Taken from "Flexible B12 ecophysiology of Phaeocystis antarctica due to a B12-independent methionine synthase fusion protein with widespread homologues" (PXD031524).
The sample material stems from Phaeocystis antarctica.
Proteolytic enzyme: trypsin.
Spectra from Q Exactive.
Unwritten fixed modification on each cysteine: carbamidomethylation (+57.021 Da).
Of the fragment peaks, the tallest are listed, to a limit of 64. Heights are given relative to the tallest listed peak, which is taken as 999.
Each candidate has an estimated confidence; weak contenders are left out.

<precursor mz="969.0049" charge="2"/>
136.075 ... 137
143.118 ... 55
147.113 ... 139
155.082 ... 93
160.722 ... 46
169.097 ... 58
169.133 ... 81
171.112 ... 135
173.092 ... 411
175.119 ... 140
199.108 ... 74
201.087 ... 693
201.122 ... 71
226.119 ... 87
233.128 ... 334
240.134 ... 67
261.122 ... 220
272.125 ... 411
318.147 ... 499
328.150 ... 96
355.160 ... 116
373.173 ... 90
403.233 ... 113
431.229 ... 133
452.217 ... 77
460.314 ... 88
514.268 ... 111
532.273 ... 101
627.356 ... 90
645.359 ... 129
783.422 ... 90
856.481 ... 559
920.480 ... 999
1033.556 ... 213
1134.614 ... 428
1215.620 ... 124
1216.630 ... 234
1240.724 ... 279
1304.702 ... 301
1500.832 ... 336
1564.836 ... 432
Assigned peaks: y1 +K at 147.113 | y4 +TLV at 460.314 | y8 at 920.480 | y9 +L at 1033.556 | y10 +T at 1134.614 | y12 +GL at 1304.702 | y14 +PY at 1564.836 | b2 +AE at 201.087 | b3 +A at 272.125 | b4 +T at 373.173 | y8-CH4SO at 856.481 | y12-CH4SO at 1240.724 | y14-CH4SO at 1500.832 | b4-H2O at 355.160 | b5-H2O at 452.217 | a2 at 173.092 | int(GL-CO) at 143.118 | int(GL) at 171.112 | int(TP) at 199.108 | int(PY-CO) at 233.128 | int(PY) at 261.122 | int(PYG) at 318.147 | int(PYGL) at 431.229 | int(PYGLTL) at 645.359 | imm Y at 136.075
Top hit: AEATPYGLTLPM(ox)SETLVK (confidence 0.99)
Molecular formula: C86H141N19O29S | Calculated monoisotopic mass: 1935.9863 Da | Explained intensity: 82% | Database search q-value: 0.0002 | Source protein: Uncharacterized protein (PANT1444_LOCUS8815, A0A7S0EL18) | Organism: Phaeocystis antarctica | Residues the ladder does not order: A1-E2, P5-Y6, G7-L8, P11-E14, T15-V17